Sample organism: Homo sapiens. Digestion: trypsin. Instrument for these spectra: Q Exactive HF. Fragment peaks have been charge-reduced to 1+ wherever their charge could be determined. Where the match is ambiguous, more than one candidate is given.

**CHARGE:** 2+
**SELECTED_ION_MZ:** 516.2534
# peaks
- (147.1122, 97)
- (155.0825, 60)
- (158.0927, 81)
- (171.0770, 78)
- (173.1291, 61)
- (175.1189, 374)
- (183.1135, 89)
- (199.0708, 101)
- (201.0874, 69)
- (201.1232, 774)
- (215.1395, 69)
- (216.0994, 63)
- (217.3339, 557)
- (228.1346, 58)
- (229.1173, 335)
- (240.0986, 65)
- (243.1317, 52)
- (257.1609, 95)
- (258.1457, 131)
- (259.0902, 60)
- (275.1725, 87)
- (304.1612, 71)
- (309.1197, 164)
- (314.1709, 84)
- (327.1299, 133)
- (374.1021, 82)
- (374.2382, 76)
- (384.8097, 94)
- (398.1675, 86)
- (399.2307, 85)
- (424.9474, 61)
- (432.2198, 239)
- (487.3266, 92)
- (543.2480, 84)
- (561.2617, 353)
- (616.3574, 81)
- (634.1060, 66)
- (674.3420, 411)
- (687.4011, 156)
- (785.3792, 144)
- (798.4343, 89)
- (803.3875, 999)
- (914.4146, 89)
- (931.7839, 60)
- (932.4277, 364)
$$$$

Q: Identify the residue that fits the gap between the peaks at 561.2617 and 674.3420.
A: The step is 113.0803; leucine or isoleucine (L/I) has residue mass 113.0841 and matches it.

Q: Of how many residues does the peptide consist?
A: Its length is 8 residues.

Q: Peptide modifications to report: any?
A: No reportable modification.

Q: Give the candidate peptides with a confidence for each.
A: VEELEQER 0.99

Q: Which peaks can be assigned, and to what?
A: y1 (175.1189), y2 (304.1612), y3 (432.2198), y4 (561.2617), y5 (674.3420), y6 (803.3875), y7 (932.4277), b2 (229.1173), y1-17 (158.0927), y4-18 (543.2480), y6-18 (785.3792), y7-18 (914.4146), a2 (201.1232), internal-EL-28 (215.1395), internal-EL (243.1317), internal-EE (259.0902)

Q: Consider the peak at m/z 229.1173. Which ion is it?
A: m/z: 229.1173 | Ion: b2 | Description: the first 2 residues (VE), charge 1+